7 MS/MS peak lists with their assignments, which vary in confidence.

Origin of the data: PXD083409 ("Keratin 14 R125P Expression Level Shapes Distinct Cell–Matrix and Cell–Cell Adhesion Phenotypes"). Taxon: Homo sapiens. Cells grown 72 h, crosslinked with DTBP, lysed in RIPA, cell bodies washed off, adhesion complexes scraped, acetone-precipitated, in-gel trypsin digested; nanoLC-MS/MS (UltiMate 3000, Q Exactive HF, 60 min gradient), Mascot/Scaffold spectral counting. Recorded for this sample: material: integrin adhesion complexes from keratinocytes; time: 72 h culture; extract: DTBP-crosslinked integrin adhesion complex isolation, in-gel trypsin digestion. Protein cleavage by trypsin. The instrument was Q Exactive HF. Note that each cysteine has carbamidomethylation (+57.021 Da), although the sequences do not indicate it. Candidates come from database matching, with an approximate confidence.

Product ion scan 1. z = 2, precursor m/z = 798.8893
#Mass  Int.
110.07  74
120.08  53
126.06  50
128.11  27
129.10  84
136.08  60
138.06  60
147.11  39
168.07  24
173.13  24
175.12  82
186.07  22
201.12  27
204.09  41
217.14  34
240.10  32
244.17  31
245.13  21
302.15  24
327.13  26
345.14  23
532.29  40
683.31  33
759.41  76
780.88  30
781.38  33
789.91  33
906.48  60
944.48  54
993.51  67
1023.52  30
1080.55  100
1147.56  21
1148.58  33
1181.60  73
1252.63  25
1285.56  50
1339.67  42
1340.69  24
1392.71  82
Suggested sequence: [Acetyl]-QSSATSSFGGLGGGSVR, probability 0.85; another sequence or form, probability 0.15
Neutral mass: 1595.764 Da
Stretches of unproven order: Q1-S2, G9-L11, G12-V16
Peaks accounted for: 120.08 = imm(F), 175.12 = y1, 240.10 = b2-H2O, 327.13 = b3-H2O, 345.14 = b3, 532.29 = y6, 759.41 = y9, 906.48 = y10, 993.51 = y11, 1080.55 = y12, 1181.60 = y13, 1252.63 = y14, 1339.67 = y15

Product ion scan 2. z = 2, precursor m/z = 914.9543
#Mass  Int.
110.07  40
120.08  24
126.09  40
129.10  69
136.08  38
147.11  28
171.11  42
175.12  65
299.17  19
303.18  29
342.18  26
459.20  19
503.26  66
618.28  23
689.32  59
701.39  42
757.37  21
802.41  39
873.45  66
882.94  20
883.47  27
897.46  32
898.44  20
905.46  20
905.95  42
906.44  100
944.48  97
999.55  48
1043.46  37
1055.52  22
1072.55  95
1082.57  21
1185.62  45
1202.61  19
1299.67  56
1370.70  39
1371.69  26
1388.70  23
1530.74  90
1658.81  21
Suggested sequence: [Acetyl]-KQCANLQAAIADAEQR, probability 0.90
Neutral mass: 1827.894 Da
Stretches of unproven order: A13-E14
Peaks accounted for: 171.11 = b1, 175.12 = y1, 299.17 = b2, 303.18 = y2, 459.20 = b3, 503.26 = y4, 618.28 = y5, 689.32 = y6, 757.37 = b6, 802.41 = y7, 873.45 = y8, 905.95 = precursor-H2O++, 906.44 = precursor-NH3++, 944.48 = y9, 1055.52 = y10-NH3, 1072.55 = y10, 1185.62 = y11, 1299.67 = y12, 1370.70 = y13, 1530.74 = y14, 1658.81 = y15

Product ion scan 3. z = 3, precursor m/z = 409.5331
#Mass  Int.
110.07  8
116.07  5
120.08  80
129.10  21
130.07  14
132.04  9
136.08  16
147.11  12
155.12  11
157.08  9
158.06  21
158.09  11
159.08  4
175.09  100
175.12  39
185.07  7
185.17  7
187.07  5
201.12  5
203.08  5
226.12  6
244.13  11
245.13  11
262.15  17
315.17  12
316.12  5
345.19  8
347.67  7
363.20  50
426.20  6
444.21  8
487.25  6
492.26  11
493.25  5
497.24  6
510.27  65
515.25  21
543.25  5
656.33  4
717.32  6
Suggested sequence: KDAEAW[Oxidation]FTSR, probability 0.90
Neutral mass: 1225.577 Da
Stretches of unproven order: K1-D2
Peaks accounted for: 120.08 = imm(F), 158.09 = y1-NH3, 159.08 = int. DA-CO, 175.12 = y1, 187.07 = int. DA, 226.12 = b2-H2O, 244.13 = b2, 245.13 = y2-NH3, 262.15 = y2, 315.17 = b3, 316.12 = int. DAE, 345.19 = y3-H2O, 347.67 = y5-H2O++, 363.20 = y3, 426.20 = b4-H2O, 444.21 = b4, 487.25 = a5, 492.26 = y4-H2O, 497.24 = b5-H2O, 510.27 = y4, 515.25 = b5, 717.32 = b6

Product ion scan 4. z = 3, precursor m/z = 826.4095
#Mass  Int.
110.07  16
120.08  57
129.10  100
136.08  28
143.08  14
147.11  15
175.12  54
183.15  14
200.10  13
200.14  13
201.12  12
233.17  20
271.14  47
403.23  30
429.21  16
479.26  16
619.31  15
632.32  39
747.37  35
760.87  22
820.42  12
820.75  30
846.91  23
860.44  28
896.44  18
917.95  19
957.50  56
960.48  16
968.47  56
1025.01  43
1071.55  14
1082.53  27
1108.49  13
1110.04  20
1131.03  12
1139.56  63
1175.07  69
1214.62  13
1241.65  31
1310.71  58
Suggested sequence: KANDITDEVLDGLNPIQTDVER with a sodium ion in place of a proton (+21.982 Da) (unlocalised), probability 0.90
Neutral mass: 2476.207 Da
Peaks accounted for: 175.12 = y1, 200.14 = b2, 403.23 = y3, 429.21 = b4, 479.26 = y8++, 619.31 = y5, 747.37 = y6, 760.87 = b14++, 917.95 = y16++, 957.50 = y8, 968.47 = y17++, 1025.01 = y18++, 1071.55 = y9, 1082.53 = y19++, 1131.03 = y20-NH3++, 1139.56 = y20++, 1175.07 = y21++, 1241.65 = y11

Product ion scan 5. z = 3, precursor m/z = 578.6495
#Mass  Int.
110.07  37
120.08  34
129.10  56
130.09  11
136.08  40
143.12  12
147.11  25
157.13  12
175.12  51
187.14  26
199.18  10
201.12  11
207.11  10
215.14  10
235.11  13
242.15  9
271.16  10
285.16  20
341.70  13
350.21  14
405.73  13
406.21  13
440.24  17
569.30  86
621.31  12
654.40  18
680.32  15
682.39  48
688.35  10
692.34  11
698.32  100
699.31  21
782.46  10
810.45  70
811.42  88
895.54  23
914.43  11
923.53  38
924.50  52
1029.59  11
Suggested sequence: [Acetyl]-LREQLQLLEEQHR, probability 0.80; another sequence or form, probability 0.20
Neutral mass: 1732.927 Da
Peaks accounted for: 110.07 = imm(H), 175.12 = y1, 242.15 = int. QL, 285.16 = b4++, 341.70 = b5++, 405.73 = b6++, 406.21 = y6++, 440.24 = y3, 654.40 = a5, 680.32 = y5-H2O, 682.39 = b5, 698.32 = y5, 782.46 = a6, 810.45 = b6, 811.42 = y6, 895.54 = a7, 923.53 = b7, 924.50 = y7

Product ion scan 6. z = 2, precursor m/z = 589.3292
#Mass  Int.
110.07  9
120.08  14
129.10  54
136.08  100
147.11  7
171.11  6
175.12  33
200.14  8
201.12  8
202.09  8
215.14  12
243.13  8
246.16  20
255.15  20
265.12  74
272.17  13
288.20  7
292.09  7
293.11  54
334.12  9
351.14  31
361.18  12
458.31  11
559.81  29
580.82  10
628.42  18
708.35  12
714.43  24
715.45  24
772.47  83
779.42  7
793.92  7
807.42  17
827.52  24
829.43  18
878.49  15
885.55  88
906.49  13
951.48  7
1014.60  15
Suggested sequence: RGDLPFVVPR + a sodium ion in place of a proton (+21.982 Da) (site open), probability 0.90
Neutral mass: 1176.644 Da
Peaks accounted for: 120.08 = imm(F), 175.12 = y1, 255.15 = y2-NH3, 272.17 = y2, 334.12 = b3-NH3, 351.14 = b3, 580.82 = precursor-NH3++, 708.35 = b6, 714.43 = y6, 779.42 = a7, 807.42 = b7, 827.52 = y7, 878.49 = a8, 906.49 = b8

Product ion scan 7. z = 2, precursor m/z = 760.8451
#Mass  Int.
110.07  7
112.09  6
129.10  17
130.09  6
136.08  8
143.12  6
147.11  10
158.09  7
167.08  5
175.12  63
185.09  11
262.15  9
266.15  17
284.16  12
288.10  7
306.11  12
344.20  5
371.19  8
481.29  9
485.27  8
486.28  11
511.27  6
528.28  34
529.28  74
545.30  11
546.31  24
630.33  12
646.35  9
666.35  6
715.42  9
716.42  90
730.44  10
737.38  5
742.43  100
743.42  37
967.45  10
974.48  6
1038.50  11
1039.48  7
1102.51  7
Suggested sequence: ASM[Oxidation]IAM[Dioxidation]MAGSDFIK, probability 0.25; ASM[Oxidation]IAMM[Dioxidation]AGSDFIK, probability 0.15; another sequence or form, probability 0.60
The site of the modification is ambiguous.
Neutral mass: 1519.676 Da
Peaks accounted for (first sequence): 129.10 = y1-H2O, 130.09 = y1-NH3, 147.11 = y1, 288.10 = b3-H2O, 306.11 = b3, 666.35 = y6, 737.38 = y7